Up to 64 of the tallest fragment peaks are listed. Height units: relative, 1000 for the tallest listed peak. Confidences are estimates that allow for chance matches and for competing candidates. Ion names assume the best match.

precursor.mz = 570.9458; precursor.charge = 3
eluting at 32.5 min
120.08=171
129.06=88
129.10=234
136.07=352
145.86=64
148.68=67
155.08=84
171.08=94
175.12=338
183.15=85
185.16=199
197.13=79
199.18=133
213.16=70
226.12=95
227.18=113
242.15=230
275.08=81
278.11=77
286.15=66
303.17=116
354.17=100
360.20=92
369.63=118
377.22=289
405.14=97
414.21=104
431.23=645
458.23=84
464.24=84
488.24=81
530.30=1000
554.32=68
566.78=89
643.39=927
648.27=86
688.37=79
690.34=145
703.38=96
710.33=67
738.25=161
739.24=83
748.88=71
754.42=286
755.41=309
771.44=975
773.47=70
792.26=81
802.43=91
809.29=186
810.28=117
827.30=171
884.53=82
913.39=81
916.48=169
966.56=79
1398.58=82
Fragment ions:
- Y immonium, 136.07
- y1, 175.12
- internal LV-CO, 185.16
- internal LV, 213.16
- internal IQ, 242.15
- internal NC[Carbamidomethyl], 275.08
- b2, 278.11
- y2-NH3, 286.15
- y2, 303.17
- y3-NH3, 414.21
- y3, 431.23
- y4, 530.30
- y5, 643.39
- b7-H2O, 738.25
- b7-NH3, 739.24
- y6-NH3, 754.42
- y6, 771.44
- b8-H2O, 809.29
- b8-NH3, 810.28
- b8, 827.30
- y7, 884.53
Peptide: YNC[Carbamidomethyl]SSGSAIQLVQQR
Assignment confidence: near certain, 99%
Alternative assignments: nothing close
Elemental formula: C70H115N23O25S
Calculated mass: 1709.8155 Da
Precursor mass error: +0.0 ppm
Residues the ladder does not order: Y1-N2, C3-A8

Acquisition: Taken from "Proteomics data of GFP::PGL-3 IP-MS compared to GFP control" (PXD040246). Organism(s): Caenorhabditis elegans. enzyme=trypsin. Data were collected with HCD fragmentation on Orbitrap Exploris 480.